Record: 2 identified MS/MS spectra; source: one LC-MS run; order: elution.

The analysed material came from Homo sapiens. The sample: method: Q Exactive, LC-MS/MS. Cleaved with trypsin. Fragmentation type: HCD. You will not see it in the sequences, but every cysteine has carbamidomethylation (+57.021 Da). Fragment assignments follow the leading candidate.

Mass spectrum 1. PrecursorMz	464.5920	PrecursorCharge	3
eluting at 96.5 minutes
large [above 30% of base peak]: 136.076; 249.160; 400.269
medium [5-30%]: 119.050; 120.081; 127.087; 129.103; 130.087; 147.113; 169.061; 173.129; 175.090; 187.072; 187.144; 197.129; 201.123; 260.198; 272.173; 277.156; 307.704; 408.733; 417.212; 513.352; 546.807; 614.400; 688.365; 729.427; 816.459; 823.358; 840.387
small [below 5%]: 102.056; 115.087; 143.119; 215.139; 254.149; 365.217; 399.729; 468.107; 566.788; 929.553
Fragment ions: y1 147.113, y3 400.269, y4 513.352, y5 614.400, y5++ 307.704, y6 729.427, y6++ 365.217, y7 816.459, y7++ 408.733, y9++ 546.807, b2 187.072, y1-H2O 129.103, y1-NH3 130.087, y7-H2O++ 399.729, b2-H2O 169.061, a1 102.056, int LS-CO 173.129, int TL-CO 187.144, int TL-H2O 197.129, int LS 201.123, int TL 215.139, int LY-CO 249.160, int LY 277.156, immonium Y 136.076
First choice: EGLYLSDTLPRK
Chance of being right: 99%
PTMs: none
Precursor mass error: +6.1 ppm
Source protein: Pleckstrin homology-like domain family B member 2 (PHLDB2, Q86SQ0)

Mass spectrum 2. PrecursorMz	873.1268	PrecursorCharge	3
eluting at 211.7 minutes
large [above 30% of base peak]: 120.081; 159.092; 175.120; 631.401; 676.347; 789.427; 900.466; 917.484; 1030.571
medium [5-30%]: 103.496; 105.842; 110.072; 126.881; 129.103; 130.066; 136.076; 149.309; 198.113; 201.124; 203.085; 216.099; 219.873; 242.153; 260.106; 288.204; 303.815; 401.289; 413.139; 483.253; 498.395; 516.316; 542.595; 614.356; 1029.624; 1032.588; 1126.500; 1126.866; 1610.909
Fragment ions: y1 175.120, y2 288.204, y3 401.289, y4 516.316, y5 676.347, y6 789.427, y7 917.484, y8 1030.571, b6 614.356, y7-NH3 900.466, b5-H2O 483.253, int SI 201.124, int SQ 216.099, int QL 242.153, immonium W 159.092
First choice: ATSQLLLETDWESILQICDLIR
Chance of being right: 90%
PTMs: only the fixed ones
Precursor mass error: +4.5 ppm
Source protein: Hepatocyte growth factor-regulated tyrosine kinase substrate (HGS, O14964)